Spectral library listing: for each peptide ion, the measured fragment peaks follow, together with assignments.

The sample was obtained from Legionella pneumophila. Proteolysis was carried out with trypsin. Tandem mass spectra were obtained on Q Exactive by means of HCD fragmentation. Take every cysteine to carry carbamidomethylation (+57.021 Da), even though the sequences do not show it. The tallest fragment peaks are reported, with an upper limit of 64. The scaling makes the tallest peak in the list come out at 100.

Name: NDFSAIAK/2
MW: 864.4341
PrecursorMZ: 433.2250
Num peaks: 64
102.0554 7
120.0811 57 imm(F)
129.1024 25 y1-H2O
130.0654 4
130.0865 19 y1-NH3
136.0758 5
143.0451 7
147.1129 33 y1
157.0610 7
167.0451 7
173.0922 14
182.0814 4
184.0718 30
185.0558 18
200.1394 10 y2-H2O
201.0871 10
201.1235 4 y2-NH3
202.0823 38 a2
212.0667 6 b2-H2O
213.0507 9 b2-NH3
217.0972 4 internal FS-H2O
218.1500 71 y2
230.0773 45 b2
235.1078 9 internal FS
272.1603 12 internal SAI
273.0869 18
283.1404 4
288.1343 14 internal FSA-H2O
301.0815 5
302.3561 4
302.3669 16
306.1450 11 internal FSA
314.1135 9
315.0976 16
318.1084 4
329.1460 5
331.2340 23 y3
332.1243 12
342.1085 6
343.0923 18
343.1977 8 internal SAIA
360.1188 7 b3-NH3
377.1456 8 b3
377.1819 5
381.1954 6
386.1872 7
391.2336 8
402.2710 37 y4
403.1612 8
416.1979 14
419.2286 7 internal FSAI
421.1710 5 internal DFSA
431.1561 6
441.1405 5
459.1511 4
483.1515 4
489.3033 100 y5
501.1620 4
570.3723 18
636.3718 63 y6
669.4413 15
743.3749 5
751.3989 28 y7
761.3835 15
Match confidence: secure

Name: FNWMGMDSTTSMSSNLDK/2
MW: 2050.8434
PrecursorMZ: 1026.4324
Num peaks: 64
101.0716 4
104.0533 4 imm(M)
120.0811 47 imm(F)
123.0806 13
129.1026 4 y1-H2O
130.0654 6
130.0865 5 y1-NH3
136.0758 13
147.1128 7 y1
149.0710 5
155.0815 6
159.0918 100 imm(W)
166.0863 6
182.0811 5
214.5486 4
214.5538 52
215.1393 4
216.0978 4
217.0975 6
229.1548 6
234.1237 5 a2
245.0918 4 b2-NH3
260.1976 4
262.1187 85 b2
262.1397 22 y2
270.1450 6
273.1062 4
279.1153 5
283.1394 5
290.1323 14 internal STT
301.1293 7 internal NW
302.3651 42
318.1268 7 internal WM
319.1402 5
357.1765 5
359.7907 4
371.1931 4
375.1492 4 internal WMG
375.2237 6 y3
403.1766 7
420.2036 4 a3
430.1899 4 b3-H2O
431.1715 12 b3-NH3
433.1722 4
448.1984 72 b3
486.2144 19
489.2672 5 y4
576.2988 20 y5
595.9417 4
608.2662 4
619.2338 4 b5-NH3
663.3313 29 y6
706.3168 30
794.3711 18 y7
881.4035 22 y8
982.4504 23 y9
1083.4980 13 y10
1170.5330 22 y11
1285.5593 37 y12
1416.5980 13 y13
1473.6196 70 y14
1604.6599 32 y15
1606.6051 4
2085.5527 4
Match confidence: secure